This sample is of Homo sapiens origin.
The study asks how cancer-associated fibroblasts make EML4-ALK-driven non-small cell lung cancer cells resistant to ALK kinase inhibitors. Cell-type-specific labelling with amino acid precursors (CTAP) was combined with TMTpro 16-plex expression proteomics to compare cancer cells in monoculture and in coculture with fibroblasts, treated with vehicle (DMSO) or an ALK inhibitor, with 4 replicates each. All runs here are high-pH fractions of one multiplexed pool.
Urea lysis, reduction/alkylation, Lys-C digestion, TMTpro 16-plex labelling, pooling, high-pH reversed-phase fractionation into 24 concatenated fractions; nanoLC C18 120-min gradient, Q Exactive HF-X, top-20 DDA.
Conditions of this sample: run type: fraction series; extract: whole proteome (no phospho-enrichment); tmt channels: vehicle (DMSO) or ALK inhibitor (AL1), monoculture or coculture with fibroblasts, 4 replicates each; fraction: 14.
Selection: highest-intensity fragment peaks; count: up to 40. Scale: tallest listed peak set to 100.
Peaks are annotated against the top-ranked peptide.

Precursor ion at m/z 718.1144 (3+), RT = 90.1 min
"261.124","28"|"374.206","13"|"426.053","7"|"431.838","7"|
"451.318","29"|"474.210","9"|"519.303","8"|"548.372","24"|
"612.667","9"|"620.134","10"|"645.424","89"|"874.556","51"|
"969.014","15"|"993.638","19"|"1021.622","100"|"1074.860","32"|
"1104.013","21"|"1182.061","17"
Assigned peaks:
  451.318 y1
  548.372 y2
  645.424 y3
  874.556 b5
  1021.622 b6
  261.124 internal PY
  374.206 internal PYI
Shortlist:
1. (+304.21)-LTELLFPYILPPK(+304.21) | 90%
PTMs: a TMTpro tag on the N-terminus and a TMTpro tag on K13
Chemical formula: C94[13C]14H172N16[15N]4O24
Precursor error: +0.4 ppm
Intensity explained: 68%
From protein: Sorting nexin-14 (SNX14, Q9Y5W7)
Position in protein: 247-259
Taxon: Homo sapiens
Observed mass: 2151.321 Da